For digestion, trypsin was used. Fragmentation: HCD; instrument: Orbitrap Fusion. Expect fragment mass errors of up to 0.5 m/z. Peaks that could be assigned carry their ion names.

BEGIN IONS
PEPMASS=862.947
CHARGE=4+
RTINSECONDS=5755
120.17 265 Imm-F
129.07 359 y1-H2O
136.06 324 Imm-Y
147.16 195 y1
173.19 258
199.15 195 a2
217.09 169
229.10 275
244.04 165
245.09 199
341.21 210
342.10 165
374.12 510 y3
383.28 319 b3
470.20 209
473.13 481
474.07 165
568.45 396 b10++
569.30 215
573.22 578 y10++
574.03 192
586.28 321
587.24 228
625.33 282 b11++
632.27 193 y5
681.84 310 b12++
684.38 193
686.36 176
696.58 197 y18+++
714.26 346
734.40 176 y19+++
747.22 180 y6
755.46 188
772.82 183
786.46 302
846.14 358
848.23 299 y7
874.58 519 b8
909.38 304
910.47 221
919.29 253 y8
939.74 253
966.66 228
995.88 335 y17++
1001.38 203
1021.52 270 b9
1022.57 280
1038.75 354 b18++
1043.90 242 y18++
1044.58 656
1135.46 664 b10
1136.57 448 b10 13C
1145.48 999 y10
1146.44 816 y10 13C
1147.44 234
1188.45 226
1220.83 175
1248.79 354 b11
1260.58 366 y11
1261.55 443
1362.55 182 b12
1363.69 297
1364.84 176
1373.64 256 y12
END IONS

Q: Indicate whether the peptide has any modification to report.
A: Modifications to report: none.

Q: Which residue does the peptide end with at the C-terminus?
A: K, lysine.

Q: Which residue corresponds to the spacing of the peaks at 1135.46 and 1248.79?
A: The interval measures 113.33 and matches leucine or isoleucine (L/I), residue mass 113.08.

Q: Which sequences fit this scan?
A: LIRPGSSYFNLNPFEVLQIDPEATDEEVKK 0.99